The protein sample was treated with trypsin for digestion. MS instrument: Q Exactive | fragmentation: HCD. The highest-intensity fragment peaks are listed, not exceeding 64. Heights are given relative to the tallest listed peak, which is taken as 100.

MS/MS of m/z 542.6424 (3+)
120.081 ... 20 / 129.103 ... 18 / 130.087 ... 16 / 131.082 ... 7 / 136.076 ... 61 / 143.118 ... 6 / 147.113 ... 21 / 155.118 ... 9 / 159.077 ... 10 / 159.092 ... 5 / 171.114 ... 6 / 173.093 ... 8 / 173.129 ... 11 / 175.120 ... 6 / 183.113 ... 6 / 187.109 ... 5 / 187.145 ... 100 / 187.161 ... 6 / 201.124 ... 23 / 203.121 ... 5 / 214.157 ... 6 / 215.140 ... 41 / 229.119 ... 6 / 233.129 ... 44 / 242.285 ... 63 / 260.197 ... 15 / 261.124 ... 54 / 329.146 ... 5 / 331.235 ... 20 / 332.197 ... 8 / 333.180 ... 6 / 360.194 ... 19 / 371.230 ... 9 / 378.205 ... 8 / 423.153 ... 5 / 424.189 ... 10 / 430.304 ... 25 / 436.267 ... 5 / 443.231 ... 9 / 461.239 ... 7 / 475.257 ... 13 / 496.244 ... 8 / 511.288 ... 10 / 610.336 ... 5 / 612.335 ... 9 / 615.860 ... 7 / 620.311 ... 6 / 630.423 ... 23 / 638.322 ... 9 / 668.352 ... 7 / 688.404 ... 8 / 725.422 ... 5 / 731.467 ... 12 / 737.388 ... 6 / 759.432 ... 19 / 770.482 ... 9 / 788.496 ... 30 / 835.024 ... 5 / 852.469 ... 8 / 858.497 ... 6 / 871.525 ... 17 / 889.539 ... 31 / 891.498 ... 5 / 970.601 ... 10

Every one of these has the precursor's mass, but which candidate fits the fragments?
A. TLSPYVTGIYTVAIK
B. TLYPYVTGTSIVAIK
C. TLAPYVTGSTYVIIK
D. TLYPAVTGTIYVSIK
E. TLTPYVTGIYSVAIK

B

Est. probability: 0.99
Assignments: 187.15 is a2, 136.08 is Y immonium, 261.12 is YP internal, 233.13 is YP-CO internal, 215.14 is b2, 889.54 is y9, 788.50 is y8, 430.30 is y4, 201.12 is VT internal, 630.42 is y6, 147.11 is y1, 331.24 is y3, 360.19 is b3-H2O, 129.10 is y1-H2O, 871.53 is y9-H2O, 130.09 is y1-NH3, 260.20 is y2, 475.26 is b4, 731.47 is y7, 173.13 is VT-CO internal, 424.19 is YPY internal, 970.60 is y10-H2O, 159.08 is TG internal, 638.32 is b5, 770.48 is y8-H2O, 371.23 is SIVA internal, 378.21 is b3, 131.08 is TG-CO internal, 461.24 is PYVT internal, 615.86 is y12-H2O++, 143.12 is VA-CO internal, 620.31 is b5-H2O, 737.39 is b6, 183.11 is VT-H2O internal, 171.11 is VA internal, 436.27 is y9-H2O++